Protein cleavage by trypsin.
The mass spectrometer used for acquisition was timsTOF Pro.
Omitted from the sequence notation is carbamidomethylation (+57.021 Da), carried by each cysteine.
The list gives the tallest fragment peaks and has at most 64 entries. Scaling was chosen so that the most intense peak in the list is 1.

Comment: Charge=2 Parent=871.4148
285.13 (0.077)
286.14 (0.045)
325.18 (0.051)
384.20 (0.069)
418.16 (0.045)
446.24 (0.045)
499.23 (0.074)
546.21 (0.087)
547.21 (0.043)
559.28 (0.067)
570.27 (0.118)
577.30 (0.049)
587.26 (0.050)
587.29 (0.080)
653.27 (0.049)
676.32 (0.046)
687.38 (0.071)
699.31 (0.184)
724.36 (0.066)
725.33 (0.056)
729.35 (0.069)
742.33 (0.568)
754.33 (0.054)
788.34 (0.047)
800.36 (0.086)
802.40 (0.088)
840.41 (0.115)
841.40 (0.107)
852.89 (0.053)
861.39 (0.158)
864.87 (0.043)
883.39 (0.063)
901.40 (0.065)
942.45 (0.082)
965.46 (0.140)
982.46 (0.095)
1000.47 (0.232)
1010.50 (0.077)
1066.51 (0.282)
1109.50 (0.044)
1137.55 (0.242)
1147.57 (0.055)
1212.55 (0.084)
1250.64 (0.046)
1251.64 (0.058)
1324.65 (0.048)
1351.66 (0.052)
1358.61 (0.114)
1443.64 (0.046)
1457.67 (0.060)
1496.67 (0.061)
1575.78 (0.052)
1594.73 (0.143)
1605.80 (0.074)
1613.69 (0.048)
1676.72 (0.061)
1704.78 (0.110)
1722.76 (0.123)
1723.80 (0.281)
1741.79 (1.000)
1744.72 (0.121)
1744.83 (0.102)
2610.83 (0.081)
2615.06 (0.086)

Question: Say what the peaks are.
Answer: y4 (446.24); y6 (687.38); y7 (802.40); y8 (965.46); y9 (1066.51); y10 (1137.55); y11 (1250.64); y12 (1351.66); b7 (676.32); b14 (1496.67); y14-H2O++ (724.36); b6-H2O (587.29); y11 isotope (1251.64)

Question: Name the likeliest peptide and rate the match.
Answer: FEGGTLATYDQLEAAR
Reliability: 90%